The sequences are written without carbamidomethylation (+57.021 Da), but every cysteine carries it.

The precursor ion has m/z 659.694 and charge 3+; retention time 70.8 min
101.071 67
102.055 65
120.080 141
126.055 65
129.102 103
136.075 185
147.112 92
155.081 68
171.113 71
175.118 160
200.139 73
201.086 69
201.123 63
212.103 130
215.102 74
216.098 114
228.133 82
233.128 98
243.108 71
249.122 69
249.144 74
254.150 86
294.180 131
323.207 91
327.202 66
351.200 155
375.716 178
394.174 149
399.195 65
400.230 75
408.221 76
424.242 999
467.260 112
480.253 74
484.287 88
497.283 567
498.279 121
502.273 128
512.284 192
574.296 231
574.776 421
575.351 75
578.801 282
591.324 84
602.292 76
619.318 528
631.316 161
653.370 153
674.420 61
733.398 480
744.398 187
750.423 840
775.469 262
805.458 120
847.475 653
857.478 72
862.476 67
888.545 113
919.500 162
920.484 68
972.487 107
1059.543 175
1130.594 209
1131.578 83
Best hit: VGIGGQPPVGGPNPPGVPPGAR
Match confidence: 99%
Mods: none
Molecular formula: C88H141N27O25
Explained intensity: 57%
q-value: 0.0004
From protein: Uncharacterized protein (AXG93_4193s1450, A0A176W3Z4)
Residues: 247-268
Measured neutral mass: 1976.060 Da
Order not shown by the fragments: V1-G4, G5-Q6, P7-V9, P12-N13, G16-V17, P19-A21
Assignments:
101.071 67 immonium Q
102.055 65 ?
120.080 141 ?
126.055 65 ?
129.102 103 a2+
136.075 185 ?
147.112 92 ?
155.081 68 int. GP
171.113 71 int. GI
175.118 160 y1+
200.139 73 ?
201.086 69 ?
201.123 63 ?
212.103 130 int. PN
215.102 74 ?
216.098 114 ?
228.133 82 int. GIG
233.128 98 ?
243.108 71 int. GGQ
249.122 69 ?
249.144 74 y5++
254.150 86 int. PVG
294.180 131 int. PPV
323.207 91 ?
327.202 66 b4+
351.200 155 int. PPVG
375.716 178 y8++
394.174 149 ?
399.195 65 ?
400.230 75 y4+
408.221 76 int. PPVGG
424.242 999 y9++
467.260 112 ?
480.253 74 y5-NH3+
484.287 88 a6+
497.283 567 y5+
498.279 121 ?
502.273 128 ?
512.284 192 b6+
574.296 231 ?
574.776 421 ?
575.351 75 ?
578.801 282 ?
591.324 84 b7-H2O+
602.292 76 ?
619.318 528 ?
631.316 161 ?
653.370 153 y7+
674.420 61 ?
733.398 480 y16++
744.398 187 ?
750.423 840 y8+
775.469 262 ?
805.458 120 b9+
847.475 653 y9+
857.478 72 ?
862.476 67 b10+
888.545 113 ?
919.500 162 b11+
920.484 68 ?
972.487 107 ?
1059.543 175 ?
1130.594 209 b13+
1131.578 83 ?

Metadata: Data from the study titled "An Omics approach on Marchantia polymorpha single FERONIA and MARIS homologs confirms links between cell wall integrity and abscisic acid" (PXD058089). The sample was taken from Marchantia polymorpha. Sample details: run type: fraction series; material: thallus with rhizoids; pooled conditions: Tak-1, Tak-2, Mpfer-1, Mpmri-1; extract: strong cation exchange fractionation; fraction: SCX fraction 5. Proteins were digested with trypsin. Acquisition details: instrument Q Exactive Plus, fragmentation HCD.